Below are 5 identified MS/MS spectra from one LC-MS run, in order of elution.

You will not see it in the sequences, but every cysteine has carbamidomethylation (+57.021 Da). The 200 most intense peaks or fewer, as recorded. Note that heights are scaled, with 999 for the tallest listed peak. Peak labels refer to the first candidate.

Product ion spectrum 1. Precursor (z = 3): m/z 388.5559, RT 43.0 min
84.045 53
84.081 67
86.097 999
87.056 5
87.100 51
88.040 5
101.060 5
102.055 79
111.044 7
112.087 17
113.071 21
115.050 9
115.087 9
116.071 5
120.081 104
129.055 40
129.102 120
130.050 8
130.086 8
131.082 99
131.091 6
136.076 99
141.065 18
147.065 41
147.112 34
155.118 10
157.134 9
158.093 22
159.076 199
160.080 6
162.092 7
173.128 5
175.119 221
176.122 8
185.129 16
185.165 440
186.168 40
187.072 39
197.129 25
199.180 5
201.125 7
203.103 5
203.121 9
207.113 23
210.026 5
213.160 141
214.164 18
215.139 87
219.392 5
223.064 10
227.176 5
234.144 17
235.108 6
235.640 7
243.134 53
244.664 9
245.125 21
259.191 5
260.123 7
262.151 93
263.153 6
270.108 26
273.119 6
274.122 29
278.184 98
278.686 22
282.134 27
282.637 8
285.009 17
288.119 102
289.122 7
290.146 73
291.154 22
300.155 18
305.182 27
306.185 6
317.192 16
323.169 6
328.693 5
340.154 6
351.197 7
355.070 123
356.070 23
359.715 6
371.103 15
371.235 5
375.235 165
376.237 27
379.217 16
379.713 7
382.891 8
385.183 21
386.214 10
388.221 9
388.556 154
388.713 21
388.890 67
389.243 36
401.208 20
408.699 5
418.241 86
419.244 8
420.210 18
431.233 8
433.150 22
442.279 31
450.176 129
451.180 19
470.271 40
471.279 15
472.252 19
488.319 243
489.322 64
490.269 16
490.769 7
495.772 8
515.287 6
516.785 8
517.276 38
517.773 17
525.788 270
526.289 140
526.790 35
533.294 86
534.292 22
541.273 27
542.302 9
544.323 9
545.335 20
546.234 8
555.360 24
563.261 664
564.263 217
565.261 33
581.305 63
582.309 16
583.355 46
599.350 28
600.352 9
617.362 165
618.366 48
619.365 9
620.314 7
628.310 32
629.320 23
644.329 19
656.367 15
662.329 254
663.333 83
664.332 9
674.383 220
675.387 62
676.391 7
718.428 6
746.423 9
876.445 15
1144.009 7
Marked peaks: 175.119 -> y1+, 290.146 -> y2+, 418.241 -> y3+, 581.305 -> y4+, 291.154 -> y4++, 490.269 -> y7++, 525.788 -> y8++, 185.129 -> b2+, 470.271 -> b4+, 235.640 -> b4++, 583.355 -> b5+, 746.423 -> b6+, 158.093 -> y1-NH3+, 273.119 -> y2-NH3+, 516.785 -> y8-H2O++, 517.276 -> y8-NH3++, 157.134 -> a2+, 442.279 -> a4+, 555.360 -> a5+, 718.428 -> a6+, 388.556 -> precursor+++, 534.292 -> int(EIYK), 84.045 -> imm E-H2O, 84.081 -> imm K-NH3, 86.097 -> imm L/I, 88.040 -> imm D, 102.055 -> imm E, 112.087 -> imm R-NH3, 136.076 -> imm Y, 87.100 -> imm L/I isotope, 176.122 -> y1+ isotope, 388.890 -> precursor+++ isotope, 419.244 -> y3+ isotope, 490.769 -> y7++ isotope, 517.773 -> y8-NH3++ isotope, 526.289 -> y8++ isotope, 526.790 -> y8++ 2nd isotope, 582.309 -> y4+ isotope
Sequences that fit: {"IAREIYKDR": "99%"}
Modified residues: none
Formula: C51H86N16O15
Calculated monoisotopic mass: 1162.6459 Da
Bonds covered: 7 of 8
Precursor neutral mass: 1162.646 Da

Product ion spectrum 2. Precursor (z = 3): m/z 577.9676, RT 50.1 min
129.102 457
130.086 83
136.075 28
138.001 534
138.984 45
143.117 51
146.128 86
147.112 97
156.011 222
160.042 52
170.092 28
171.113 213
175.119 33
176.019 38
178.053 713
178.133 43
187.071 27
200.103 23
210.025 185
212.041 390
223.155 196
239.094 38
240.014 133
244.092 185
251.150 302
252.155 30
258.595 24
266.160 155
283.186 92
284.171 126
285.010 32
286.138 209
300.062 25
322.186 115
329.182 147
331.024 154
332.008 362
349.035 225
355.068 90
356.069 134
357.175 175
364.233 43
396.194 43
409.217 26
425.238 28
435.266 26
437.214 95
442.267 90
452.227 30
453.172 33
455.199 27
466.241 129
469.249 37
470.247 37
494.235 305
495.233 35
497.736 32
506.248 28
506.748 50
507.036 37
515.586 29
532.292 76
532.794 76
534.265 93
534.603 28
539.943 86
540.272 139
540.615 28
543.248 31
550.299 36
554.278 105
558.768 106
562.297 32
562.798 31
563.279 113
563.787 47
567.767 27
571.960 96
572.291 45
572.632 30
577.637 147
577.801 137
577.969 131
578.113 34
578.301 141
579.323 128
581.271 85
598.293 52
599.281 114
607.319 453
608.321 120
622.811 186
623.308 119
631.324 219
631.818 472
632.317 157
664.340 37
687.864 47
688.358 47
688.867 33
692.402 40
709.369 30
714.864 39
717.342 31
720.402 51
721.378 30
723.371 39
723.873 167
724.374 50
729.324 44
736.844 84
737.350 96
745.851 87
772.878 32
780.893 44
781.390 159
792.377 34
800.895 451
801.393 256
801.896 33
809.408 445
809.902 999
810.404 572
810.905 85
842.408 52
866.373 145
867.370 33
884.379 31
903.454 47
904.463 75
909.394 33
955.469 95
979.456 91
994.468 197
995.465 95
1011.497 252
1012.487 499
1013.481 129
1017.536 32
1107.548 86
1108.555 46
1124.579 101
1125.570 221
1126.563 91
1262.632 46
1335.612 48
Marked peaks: 147.112 -> y1+, 284.171 -> y2+, 599.281 -> y5+, 955.469 -> y9+, 1012.487 -> y10+, 506.748 -> y10++, 1125.570 -> y11+, 563.279 -> y11++, 688.358 -> y13++, 723.873 -> y14++, 781.390 -> y15++, 809.902 -> y16++, 540.272 -> y16+++, 171.113 -> b2+, 286.138 -> b3+, 357.175 -> b4+, 607.319 -> b6+, 720.402 -> b7+, 1262.632 -> b13+, 631.818 -> b13++, 129.102 -> y1-H2O+, 130.086 -> y1-NH3+, 266.160 -> y2-H2O+, 396.194 -> y3-NH3+, 452.227 -> y4-H2O+, 581.271 -> y5-H2O+, 709.369 -> y6-H2O+, 994.468 -> y10-H2O+, 497.736 -> y10-H2O++, 1107.548 -> y11-H2O+, 554.278 -> y11-H2O++, 714.864 -> y14-H2O++, 772.878 -> y15-NH3++, 800.895 -> y16-H2O++, 622.811 -> b13-H2O++, 143.117 -> a2+, 329.182 -> a4+, 579.323 -> a6+, 571.960 -> precursor-H2O+++, 244.092 -> int(GDA), 322.186 -> int(ALH), 364.233 -> int(LHI), 437.214 -> int(DALH), 453.172 -> int(EGEH), 572.291 -> precursor-H2O+++ isotope, 608.321 -> b6+ isotope, 623.308 -> b13-H2O++ isotope, 632.317 -> b13++ isotope, 724.374 -> y14++ isotope, 801.393 -> y16-H2O++ isotope, 801.896 -> y16-H2O++ 2nd isotope, 810.404 -> y16++ isotope, 810.905 -> y16++ 2nd isotope, 995.465 -> y10-H2O+ isotope, 1108.555 -> y11-H2O+ isotope, 1126.563 -> y11+ isotope
Sequences that fit: {"IGDALHIGGGNKEGEHK": "90%"}
Modified residues: none
Formula: C73H118N24O25
Calculated monoisotopic mass: 1730.8700 Da
Bonds covered: 11 of 16
Precursor neutral mass: 1730.881 Da

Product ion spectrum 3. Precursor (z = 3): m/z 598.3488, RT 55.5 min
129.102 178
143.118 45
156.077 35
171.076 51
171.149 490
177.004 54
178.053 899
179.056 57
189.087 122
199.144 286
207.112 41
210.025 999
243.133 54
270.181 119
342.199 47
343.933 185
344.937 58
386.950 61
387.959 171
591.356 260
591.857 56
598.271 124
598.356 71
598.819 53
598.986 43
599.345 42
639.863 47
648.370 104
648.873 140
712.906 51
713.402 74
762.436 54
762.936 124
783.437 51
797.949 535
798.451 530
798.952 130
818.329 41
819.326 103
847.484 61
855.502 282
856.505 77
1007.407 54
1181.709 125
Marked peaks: 855.502 -> y7+, 1181.709 -> y10+, 591.356 -> y10++, 648.370 -> y11++, 712.906 -> y12++, 762.436 -> y13++, 797.949 -> y14++, 847.484 -> y15++, 199.144 -> b2+, 270.181 -> b3+, 639.863 -> y11-NH3++, 171.149 -> a2+, 243.133 -> int(EI), 591.857 -> y10++ isotope, 648.873 -> y11++ isotope, 713.402 -> y12++ isotope, 798.451 -> y14++ isotope, 798.952 -> y14++ 2nd isotope, 856.505 -> y7+ isotope
Sequences that fit: {"VVAVENPTKPVKEINR": "90%"}
Modified residues: none
Formula: C79H137N23O24
Calculated monoisotopic mass: 1792.0207 Da
Bonds covered: 7 of 15
Precursor neutral mass: 1792.025 Da

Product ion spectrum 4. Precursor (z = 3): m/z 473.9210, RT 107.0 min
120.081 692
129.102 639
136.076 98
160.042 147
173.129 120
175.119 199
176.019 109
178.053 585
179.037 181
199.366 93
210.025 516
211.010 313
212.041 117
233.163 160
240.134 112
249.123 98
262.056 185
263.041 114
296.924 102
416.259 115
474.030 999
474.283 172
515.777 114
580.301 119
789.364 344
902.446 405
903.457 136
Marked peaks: 175.119 -> y1+, 416.259 -> y3+, 789.364 -> y6+, 902.446 -> y7+, 515.777 -> y8++, 580.301 -> y9++, 233.163 -> a2+, 120.081 -> imm F, 903.457 -> y7+ isotope
Sequences that fit: {"LFEKLEEDLQR": "99%"}
Modified residues: none
Formula: C63H102N16O21
Calculated monoisotopic mass: 1418.7405 Da
Bonds covered: 6 of 10
Precursor neutral mass: 1418.741 Da

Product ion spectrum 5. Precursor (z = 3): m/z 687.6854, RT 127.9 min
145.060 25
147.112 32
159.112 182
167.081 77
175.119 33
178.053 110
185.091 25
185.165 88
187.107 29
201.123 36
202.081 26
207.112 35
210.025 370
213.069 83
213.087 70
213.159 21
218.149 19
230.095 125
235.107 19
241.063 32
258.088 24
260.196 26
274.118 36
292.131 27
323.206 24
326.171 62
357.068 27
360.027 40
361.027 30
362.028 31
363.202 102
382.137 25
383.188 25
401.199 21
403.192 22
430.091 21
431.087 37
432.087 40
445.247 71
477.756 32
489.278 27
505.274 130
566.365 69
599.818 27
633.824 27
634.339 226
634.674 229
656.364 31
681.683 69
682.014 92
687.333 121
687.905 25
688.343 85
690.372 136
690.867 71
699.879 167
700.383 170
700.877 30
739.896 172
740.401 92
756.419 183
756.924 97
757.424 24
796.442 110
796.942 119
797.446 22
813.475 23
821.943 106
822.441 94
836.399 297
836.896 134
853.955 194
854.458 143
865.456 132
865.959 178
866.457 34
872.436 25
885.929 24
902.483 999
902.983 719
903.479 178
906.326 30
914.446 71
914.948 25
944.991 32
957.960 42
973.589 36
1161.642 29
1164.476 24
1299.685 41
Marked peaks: 175.119 -> y1+, 505.274 -> y4+, 445.247 -> y7++, 633.824 -> y10++, 690.372 -> y11++, 739.896 -> y12++, 796.442 -> y13++, 853.955 -> y14++, 902.483 -> y15++, 634.339 -> y16+++, 258.088 -> b2+, 230.095 -> a2+, 681.683 -> precursor-H2O+++, 326.171 -> int(PDI), 634.674 -> y16+++ isotope, 682.014 -> precursor-H2O+++ isotope, 690.867 -> y11++ isotope, 740.401 -> y12++ isotope, 796.942 -> y13++ isotope, 797.446 -> y13++ 2nd isotope, 854.458 -> y14++ isotope, 902.983 -> y15++ isotope, 903.479 -> y15++ 2nd isotope
Sequences that fit: {"CPPDIVLYVDRLDTQTR": "99%"}
Modified residues: only the fixed ones
Formula: C89H145N25O29S
Calculated monoisotopic mass: 2060.0361 Da
Bonds covered: 10 of 16
Precursor neutral mass: 2060.034 Da

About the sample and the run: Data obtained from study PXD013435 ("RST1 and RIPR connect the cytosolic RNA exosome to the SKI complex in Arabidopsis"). The sample material stems from Arabidopsis thaliana. Recorded for this sample: strain: Col-0; material: flower buds. Protease used: trypsin. The mass spectrometer used for acquisition was Q Exactive.